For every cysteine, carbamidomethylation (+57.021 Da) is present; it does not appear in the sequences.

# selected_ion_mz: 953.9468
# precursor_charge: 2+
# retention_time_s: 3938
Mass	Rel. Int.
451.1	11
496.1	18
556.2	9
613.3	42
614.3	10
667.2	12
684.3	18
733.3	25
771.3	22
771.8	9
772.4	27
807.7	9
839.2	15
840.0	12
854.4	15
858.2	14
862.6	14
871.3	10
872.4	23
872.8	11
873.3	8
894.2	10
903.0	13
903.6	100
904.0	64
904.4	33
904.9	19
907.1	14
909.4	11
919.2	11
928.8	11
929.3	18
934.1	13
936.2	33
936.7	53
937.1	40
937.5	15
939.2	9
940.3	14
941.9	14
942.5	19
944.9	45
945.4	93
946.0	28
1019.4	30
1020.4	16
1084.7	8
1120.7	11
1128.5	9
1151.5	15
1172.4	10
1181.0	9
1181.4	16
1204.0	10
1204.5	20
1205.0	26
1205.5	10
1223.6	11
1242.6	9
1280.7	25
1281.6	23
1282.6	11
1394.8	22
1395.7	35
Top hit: QGGNGVNGGFFTSAGSFFR
Estimated confidence: secure, 99%
PTMs: none
Formula: C85H119N25O26
Intensity explained: 25%
Backbone bonds with an ion: 7 of 18
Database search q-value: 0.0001
From protein: Polyadenylate-binding protein-interacting protein 11 (CID11, Q9LPI5)
Taxon: Arabidopsis thaliana
Neutral mass: 1905.879 Da
Order taken from the database: Q1-N7, G9-F10, S13-A14, S16-R19
Identified fragments:
451.1	y3-18
496.1	b6-17
556.2	y4
613.3	y5
614.3	y5 iso1
667.2	b8-17
684.3	b8 or y6
771.3	y7
854.4	y8-18
871.3	b10-17
872.4	y8
944.9	prec-18^2
1019.4	y9
1020.4	y9 iso1
1223.6	y11
1280.7	y12
1281.6	y12 iso1

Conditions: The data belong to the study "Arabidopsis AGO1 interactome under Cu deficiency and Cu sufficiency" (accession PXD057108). Sample origin: Arabidopsis thaliana. Sample conditions: strain: Col-0; material: seedlings; time: 12 days growth; extract: Strep-Tactin affinity purification of TST-AGO1 complexes. Proteolysis was carried out with trypsin. Instrument and fragmentation method: Orbitrap Fusion, CID. The fragment scans are low resolution (about ±0.5 m/z).